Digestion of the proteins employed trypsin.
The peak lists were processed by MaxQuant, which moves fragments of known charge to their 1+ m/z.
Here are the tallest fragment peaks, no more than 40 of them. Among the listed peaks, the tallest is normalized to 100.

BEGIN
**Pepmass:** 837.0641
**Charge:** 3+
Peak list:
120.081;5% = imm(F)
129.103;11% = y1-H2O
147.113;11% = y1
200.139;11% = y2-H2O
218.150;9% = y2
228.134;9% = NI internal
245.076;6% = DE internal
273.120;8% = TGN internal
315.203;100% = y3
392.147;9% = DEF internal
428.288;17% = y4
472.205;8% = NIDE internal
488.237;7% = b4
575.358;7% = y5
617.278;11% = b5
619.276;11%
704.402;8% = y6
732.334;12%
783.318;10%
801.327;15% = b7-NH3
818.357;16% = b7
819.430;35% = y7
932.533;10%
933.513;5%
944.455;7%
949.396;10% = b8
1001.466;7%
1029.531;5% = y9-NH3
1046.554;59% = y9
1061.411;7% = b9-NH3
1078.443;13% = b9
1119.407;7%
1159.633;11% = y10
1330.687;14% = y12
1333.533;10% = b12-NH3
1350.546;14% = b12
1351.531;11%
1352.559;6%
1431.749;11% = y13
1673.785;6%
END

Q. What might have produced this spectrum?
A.
1. [Acetyl]-TDKTESNMETGNINIDEFLPAK, probability 99%

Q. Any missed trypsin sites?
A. 1 left uncut: after K3.

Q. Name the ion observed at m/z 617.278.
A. The signal at m/z 617.278 is annotated b5: the first 5 residues (TDKTE), charge 1+.